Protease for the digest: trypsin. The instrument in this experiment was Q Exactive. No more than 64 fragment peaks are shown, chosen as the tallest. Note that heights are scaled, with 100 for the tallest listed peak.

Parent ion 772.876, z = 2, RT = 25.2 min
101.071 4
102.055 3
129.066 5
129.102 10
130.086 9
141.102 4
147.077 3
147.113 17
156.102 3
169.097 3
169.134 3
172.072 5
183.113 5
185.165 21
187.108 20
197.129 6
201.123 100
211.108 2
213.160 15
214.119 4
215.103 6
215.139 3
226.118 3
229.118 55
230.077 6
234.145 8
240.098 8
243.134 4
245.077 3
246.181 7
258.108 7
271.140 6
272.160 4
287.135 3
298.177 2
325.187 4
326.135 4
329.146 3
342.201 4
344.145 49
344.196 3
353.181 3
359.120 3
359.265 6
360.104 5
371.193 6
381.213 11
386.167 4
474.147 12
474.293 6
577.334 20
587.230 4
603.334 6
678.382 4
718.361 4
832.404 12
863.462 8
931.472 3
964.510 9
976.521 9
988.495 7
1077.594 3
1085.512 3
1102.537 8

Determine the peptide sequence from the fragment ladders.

The precursor has m/z 772.876 and charge 2+, which gives a neutral mass of 1543.737 Da.

y ladder as read from the C-terminus, with water plus a proton (19.018) as the base:
y1 147.113: +128.095 = K
y2 246.181: +99.068 = V
y3 359.265: +113.084 = L/I
y4 474.293: +115.028 = D
y5 603.334: +129.041 = E
y6 718.361: +115.027 = D
y7 832.404: +114.043 = N
y8 931.472: +99.068 = V
y9 988.495: +57.023 = G
y10 1102.537: +114.042 = N
The whole peptide (MH+) lies 442.21 above the last y ion, matching an unresolved gap

From the N-terminus, the b series, with one proton (1.007) as its origin:
b2 229.118: +228.111 = a gap that could be D + L/I, or E + V, or M + P
b3 344.145: +115.027 = D

The complement of y 1102.537 lies 99.07 from b 344.145: V

That gives <gap 228.111>DVNGVNDEDLVK; these steps do not settle the rest. Each L may be isoleucine.

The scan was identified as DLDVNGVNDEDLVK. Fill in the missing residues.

228.111: DL, 228.111 by calculation
Whole peptide: calculated 1543.737 Da, measured 1543.737.

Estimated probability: 99%
Fragment ions: 102.055 = imm(E); 129.102 = y1-H2O; 130.086 = y1-NH3; 147.113 = y1; 172.072 = int NG; 185.165 = int LV-CO; 187.108 = int DV-CO; 201.123 = a2; 211.108 = b2-H2O; 213.160 = int LV; 214.119 = int VN; 215.103 = int DV; 229.118 = b2; 230.077 = int ND; 245.077 = int DE; 246.181 = y2; 271.140 = int VNG; 326.135 = b3-H2O; 329.146 = int DVN; 344.145 = b3; 359.120 = int NDE; 359.265 = y3; 360.104 = int DED; 386.167 = int DVNG; 474.147 = int NDED; 474.293 = y4; 603.334 = y5; 718.361 = y6; 832.404 = y7; 931.472 = y8; 988.495 = y9; 1085.512 = y10-NH3; 1102.537 = y10